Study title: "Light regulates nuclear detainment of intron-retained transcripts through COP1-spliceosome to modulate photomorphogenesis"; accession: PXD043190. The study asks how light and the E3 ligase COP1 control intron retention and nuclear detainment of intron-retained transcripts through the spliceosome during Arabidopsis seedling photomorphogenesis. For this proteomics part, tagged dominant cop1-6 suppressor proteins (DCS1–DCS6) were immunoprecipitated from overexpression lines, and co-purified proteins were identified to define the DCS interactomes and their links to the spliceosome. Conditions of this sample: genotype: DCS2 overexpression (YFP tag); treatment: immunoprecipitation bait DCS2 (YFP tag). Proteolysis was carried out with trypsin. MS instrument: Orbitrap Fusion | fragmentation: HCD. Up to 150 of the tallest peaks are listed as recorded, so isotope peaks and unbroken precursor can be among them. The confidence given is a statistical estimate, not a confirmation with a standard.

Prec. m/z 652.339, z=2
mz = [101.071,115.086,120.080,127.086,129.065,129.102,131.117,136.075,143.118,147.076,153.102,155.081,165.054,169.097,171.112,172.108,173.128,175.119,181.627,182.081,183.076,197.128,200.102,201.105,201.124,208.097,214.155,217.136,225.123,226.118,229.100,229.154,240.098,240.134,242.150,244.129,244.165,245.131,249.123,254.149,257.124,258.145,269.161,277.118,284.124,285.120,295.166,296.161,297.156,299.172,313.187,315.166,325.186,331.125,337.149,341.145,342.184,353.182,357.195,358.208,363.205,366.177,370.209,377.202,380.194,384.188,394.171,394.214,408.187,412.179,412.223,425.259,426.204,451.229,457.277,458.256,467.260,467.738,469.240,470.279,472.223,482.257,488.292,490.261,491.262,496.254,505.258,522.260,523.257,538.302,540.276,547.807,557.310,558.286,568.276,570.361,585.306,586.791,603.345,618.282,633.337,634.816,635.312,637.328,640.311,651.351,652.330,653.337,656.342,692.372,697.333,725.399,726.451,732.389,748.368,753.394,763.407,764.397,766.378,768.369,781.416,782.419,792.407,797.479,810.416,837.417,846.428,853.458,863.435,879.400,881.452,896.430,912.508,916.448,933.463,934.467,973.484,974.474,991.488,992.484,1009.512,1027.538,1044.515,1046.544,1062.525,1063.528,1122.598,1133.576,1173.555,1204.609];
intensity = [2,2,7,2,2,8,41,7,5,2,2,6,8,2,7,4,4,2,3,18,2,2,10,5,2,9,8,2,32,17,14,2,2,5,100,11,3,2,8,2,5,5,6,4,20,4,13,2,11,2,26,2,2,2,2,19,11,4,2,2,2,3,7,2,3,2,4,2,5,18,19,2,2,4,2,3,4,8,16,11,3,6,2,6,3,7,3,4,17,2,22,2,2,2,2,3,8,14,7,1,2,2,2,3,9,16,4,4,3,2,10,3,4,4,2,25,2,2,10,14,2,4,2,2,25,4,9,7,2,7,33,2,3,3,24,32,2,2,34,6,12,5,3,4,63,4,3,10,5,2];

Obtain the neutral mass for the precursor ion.
With 1.00728 as the proton mass, (m/z − 1.00728) × 2 = 1302.663 Da.

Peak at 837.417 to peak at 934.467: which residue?
Delta = 97.050; match: proline (P) (residue mass 97.053).

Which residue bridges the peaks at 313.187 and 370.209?
The difference is 57.022, which corresponds to glycine (G), residue mass 57.021.

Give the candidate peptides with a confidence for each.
{"IQAGPADKPMIY": "firm, 99%"}

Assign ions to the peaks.
182.081: y1 | 295.166: y2 | 426.204: y3 | 523.257: y4 | 766.378: y6 | 837.417: y7 | 934.467: y8 | 467.738: y8²⁺ | 991.488: y9 | 496.254: y9²⁺ | 1062.525: y10 | 242.150: b2 | 313.187: b3 | 370.209: b4 | 467.260: b5 | 538.302: b6 | 781.416: b8 | 1009.512: b10 | 505.258: b10²⁺ | 1122.598: b11 | 748.368: y6-H2O | 916.448: y8-H2O | 973.484: y9-H2O | 974.474: y9-NH3 | 1044.515: y10-H2O | 1173.555: y11-NH3 | 586.791: y11-H2O²⁺ | 225.123: b2-NH3 | 296.161: b3-NH3 | 353.182: b4-NH3 | 763.407: b8-H2O | 764.397: b8-NH3 | 214.155: a2 | 127.086: internal GP-CO | 129.065: internal AG | 155.081: internal GP | 169.097: internal PA | 172.108: internal QA-CO | 200.102: internal QA | 201.105: internal PM-CO | 217.136: internal MI-CO | 226.118: internal AGP | 229.100: internal PM | 244.129: internal DK | 245.131: internal MI | 257.124: internal QAG | 284.124: internal PAD | 297.156: internal AGPA | 315.166: internal ADK | 341.145: internal GPAD | 342.184: internal PMI | 357.195: internal KPM | 470.279: internal KPMI | 472.223: internal DKPM | 640.311: internal PADKPM | 101.071: imm Q | 136.075: imm Y | 992.484: y9 M+1 | 1063.528: y10 M+1

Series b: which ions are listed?
b2, b3, b4, b5, b6, b8, b10 and b11.

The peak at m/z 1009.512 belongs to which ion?
m/z 1009.512 is labelled b10, which refers to the first 10 residues (IQAGPADKPM), charge 1+.

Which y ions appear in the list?
y1, y2, y3, y4, y6, y7, y8, y9 and y10.

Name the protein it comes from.
Heat shock 70 kDa protein 1 (HSP70-1, P22953), residues 97 to 108 (shared; other genes: 1).